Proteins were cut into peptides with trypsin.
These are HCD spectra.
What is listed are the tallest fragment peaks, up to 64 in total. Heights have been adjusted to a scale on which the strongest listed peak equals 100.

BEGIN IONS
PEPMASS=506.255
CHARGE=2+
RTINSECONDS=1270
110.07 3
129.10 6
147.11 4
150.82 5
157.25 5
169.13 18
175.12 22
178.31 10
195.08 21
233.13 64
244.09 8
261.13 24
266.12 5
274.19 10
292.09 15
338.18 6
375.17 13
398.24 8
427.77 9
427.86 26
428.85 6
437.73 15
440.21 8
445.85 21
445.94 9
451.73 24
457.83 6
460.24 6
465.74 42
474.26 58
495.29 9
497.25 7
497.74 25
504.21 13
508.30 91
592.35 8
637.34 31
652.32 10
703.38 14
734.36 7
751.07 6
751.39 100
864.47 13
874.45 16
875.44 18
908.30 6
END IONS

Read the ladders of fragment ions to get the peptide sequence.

Converting the precursor at m/z 506.255 (2+) to neutral mass gives 1010.495 Da.

Start at 19.018 (water plus a proton) and follow the y series from the C-terminus:
y1 175.12: +156.10 = R
y2 274.19: +99.07 = V
y4 508.30: +234.11 = a gap (could be A + Y, or F + S, or H + P, in either order)
y5 637.34: +129.04 = E
y6 751.39: +114.05 = N
y7 864.47: +113.08 = L/I
Difference between MH+ and the last y ion: 147.03 = M(+15.99)

b series | from N-terminus | start H+ (1.007):
b2 261.13: +260.12 = a gap (could be L/I + M(+15.99), or P + Y, in either order)
b3 375.17: +114.04 = N
b4 504.21: +129.04 = E

The steps fix M(+15.99)LNE<234.11>VR, where a mass stands for residues that they leave open. Each L may be isoleucine.

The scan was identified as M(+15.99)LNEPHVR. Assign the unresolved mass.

PH accounts for the 234.11 gap (calc. 234.112).
Total: 1010.497 Da calculated, 1010.495 Da from the precursor.

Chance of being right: 99%
Ion assignments: immonium H = 110.07, y1 = 175.12, a2 = 233.13, internal NE = 244.09, b2 = 261.13, y2 = 274.19, b3 = 375.17, b4-CH4SO = 440.21, precursor-CH4SO^2+ = 474.26, precursor-H2O^2+ = 497.25, precursor-NH3^2+ = 497.74, b4 = 504.21, y4 = 508.30, y5 = 637.34, y6-NH3 = 734.36, y6 = 751.39, y7 = 864.47